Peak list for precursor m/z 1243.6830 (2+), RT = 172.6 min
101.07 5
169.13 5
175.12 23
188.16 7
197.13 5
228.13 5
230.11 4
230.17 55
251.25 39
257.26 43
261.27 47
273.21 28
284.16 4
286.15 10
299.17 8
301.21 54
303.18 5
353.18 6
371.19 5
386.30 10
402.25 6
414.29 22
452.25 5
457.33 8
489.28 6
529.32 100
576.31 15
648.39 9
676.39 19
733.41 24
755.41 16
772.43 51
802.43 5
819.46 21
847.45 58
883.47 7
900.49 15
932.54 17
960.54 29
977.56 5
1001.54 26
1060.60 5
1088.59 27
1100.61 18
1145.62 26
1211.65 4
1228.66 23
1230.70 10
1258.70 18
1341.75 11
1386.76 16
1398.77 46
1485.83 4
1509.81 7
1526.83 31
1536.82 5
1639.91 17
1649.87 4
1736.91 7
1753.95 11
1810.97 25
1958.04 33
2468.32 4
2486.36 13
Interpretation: [+229.1629]-ALDFGNLQGLQVTQPVSSVQR, 99%
Modified residues: a TMT 6/10/11-plex tag on the N-terminus
Mass error: +0.9 ppm
Matched intensity: 85%
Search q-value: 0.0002
Measured neutral mass: 2485.351 Da
Fragment matches:
529.32,b3
847.45,b6
230.17,intact tag
301.21,b1
772.43,y7
1398.77,y13
1958.04,y18
1526.83,y14
960.54,b7
273.21,a1
1088.59,b8
1001.54,y9
1145.62,b9
1810.97,y17
733.41,b5
175.12,y1
1228.66,y11
414.29,b2
819.46,a6
676.39,b4
1258.70,b10
1100.61,y10
932.54,a7
1639.91,y15
755.41,y7-NH3
1386.76,b11
576.31,y5
900.49,y8
2486.36,precursor
1753.95,y16
1341.75,y12
386.30,a2
1230.70,a10
286.15,y2-NH3
648.39,a4
299.17,internal LQG
1509.81,y14-NH3
883.47,y8-NH3
402.25,y3
489.28,y4
1060.60,a8
371.19,internal PVSS
197.13,internal PV
169.13,internal PV-CO
303.18,y2
101.07,imm Q
228.13,internal NL
230.11,internal TQ
284.16,internal PVS
1211.65,y11-NH3
1485.83,b12

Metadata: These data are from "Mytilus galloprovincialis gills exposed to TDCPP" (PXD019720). Organism: Mytilus galloprovincialis. Experimental condition: run type: fraction series; material: gills; mixed conditions: control, solvent control (acetone) and TDCPP 10 µg/L at 7 and 28 days; extract: high pH reversed-phase peptide fraction; fraction: fraction 7. Protein cleavage by trypsin. The instrument was LTQ Orbitrap Elite.